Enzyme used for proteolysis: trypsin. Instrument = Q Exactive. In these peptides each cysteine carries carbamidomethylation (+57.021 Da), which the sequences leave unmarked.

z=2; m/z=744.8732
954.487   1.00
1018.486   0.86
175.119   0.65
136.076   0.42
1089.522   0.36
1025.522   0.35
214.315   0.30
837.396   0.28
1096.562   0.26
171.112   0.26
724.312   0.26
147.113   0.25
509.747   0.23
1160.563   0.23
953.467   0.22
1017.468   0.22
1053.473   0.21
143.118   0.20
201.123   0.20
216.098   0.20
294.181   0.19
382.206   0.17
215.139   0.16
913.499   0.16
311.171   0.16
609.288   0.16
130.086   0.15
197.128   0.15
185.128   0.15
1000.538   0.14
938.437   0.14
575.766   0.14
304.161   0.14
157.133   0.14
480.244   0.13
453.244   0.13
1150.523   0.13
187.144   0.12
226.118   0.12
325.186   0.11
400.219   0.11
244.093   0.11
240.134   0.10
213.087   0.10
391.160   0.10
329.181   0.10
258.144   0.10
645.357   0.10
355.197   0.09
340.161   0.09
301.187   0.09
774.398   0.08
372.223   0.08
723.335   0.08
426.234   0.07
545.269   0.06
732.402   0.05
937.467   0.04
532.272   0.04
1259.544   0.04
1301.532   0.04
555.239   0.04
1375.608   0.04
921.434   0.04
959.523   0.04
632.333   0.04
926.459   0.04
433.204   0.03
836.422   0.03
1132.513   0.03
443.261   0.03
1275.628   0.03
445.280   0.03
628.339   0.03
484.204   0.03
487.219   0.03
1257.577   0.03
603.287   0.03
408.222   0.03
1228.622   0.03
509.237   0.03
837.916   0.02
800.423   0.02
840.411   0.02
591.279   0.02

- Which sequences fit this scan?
  AGSLAAPM[+15.9949]Q[+0.9840]IVEER
Probability: 0.98

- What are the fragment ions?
  y1: 175.119
b3: 216.098
int(AAP): 240.134
int(GSL): 258.144
a4: 301.187
y2: 304.161
b4-18: 311.171
b4: 329.181
a5: 372.223
b5-18: 382.206
b5: 400.219
y3: 433.204
b6-18: 453.244
int(PM[+15.9949]Q[+0.9840]I): 487.219
y8^2+: 509.747
y4: 532.272
y9^2+: 545.269
y5: 645.357
y6: 774.398
y7: 921.434
y8-64: 954.487
y8: 1018.486
y9-64: 1025.522
y9: 1089.522
y10-64: 1096.562
y10: 1160.563

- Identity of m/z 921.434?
  At m/z 921.434 the ion is y7, which denotes the last 7 residues (MQIVEER), charge 1+.

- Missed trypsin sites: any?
  Zero.

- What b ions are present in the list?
  b3, b4 and b5.

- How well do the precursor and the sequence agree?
  theoretical_mz=744.8718; error=+1.9 ppm.